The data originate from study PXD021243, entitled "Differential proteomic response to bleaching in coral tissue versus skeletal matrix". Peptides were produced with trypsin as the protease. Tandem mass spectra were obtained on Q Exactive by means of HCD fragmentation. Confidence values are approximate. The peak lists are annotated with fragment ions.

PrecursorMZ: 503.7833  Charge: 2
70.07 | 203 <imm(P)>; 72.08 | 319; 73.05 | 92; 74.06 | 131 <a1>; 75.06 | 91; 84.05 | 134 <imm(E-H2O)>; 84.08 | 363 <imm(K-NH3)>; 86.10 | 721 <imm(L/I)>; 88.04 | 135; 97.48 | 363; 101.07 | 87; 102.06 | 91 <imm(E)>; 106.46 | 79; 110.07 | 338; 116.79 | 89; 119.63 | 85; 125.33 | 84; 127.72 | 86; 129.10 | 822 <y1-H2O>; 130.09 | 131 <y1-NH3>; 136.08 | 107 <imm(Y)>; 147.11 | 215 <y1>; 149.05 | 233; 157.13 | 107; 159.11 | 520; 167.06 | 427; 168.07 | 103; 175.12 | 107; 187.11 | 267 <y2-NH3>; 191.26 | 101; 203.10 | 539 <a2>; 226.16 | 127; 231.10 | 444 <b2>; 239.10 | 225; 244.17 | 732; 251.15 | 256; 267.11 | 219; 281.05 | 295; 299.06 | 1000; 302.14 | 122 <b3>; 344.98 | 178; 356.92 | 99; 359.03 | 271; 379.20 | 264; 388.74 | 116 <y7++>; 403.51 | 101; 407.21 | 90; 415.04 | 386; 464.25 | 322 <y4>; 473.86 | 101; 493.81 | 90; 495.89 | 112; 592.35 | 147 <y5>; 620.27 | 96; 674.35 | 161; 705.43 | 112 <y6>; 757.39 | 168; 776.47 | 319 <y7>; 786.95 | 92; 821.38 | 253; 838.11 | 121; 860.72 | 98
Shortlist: {"TEALKPYGK": "99%"}
Modifications: none; Chemical formula: C46H75N11O14; Bond coverage: 5 of 8; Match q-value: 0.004; Cleavage: one end was not made by the enzyme; Order taken from the database: T1-E2, P6-G8